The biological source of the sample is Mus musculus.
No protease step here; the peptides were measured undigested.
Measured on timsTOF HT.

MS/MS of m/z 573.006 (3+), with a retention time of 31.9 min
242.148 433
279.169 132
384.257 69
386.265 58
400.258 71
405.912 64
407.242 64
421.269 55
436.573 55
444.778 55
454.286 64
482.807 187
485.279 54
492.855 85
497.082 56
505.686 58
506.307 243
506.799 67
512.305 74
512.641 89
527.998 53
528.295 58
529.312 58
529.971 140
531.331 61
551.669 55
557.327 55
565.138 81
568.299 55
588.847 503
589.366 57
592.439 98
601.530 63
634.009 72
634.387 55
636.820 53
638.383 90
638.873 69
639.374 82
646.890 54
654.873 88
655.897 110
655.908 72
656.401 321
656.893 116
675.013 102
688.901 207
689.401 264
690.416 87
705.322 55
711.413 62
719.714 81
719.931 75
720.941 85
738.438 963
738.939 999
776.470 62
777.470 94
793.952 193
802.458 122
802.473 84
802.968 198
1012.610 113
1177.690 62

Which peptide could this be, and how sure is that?
1. LQVTVPDKKKVAMLF - 99%

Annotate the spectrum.
242.148 = b2; 279.169 = y2; 482.807 = y8(2+); 588.847 = y10(2+); 638.383 = b6; 688.901 = y12(2+); 689.401 = y12(2+)+i; 711.413 = b13-NH3(2+); 719.931 = b13(2+); 738.438 = y13(2+); 738.939 = y13(2+)+i; 776.470 = b14(2+); 793.952 = y14-NH3(2+); 802.458 = y14(2+)

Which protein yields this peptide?
Immunoglobulin-like domain-containing receptor 2 (Ildr2, B5TVM2), residues 36 to 50.

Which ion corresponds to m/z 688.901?
Peak m/z 688.901 -> y12(2+): the last 12 residues (TVPDKKKVAMLF), charge 2+.

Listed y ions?
y2, y8, y10, y12, y13 and y14.

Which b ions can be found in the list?
b2, b6, b13 and b14.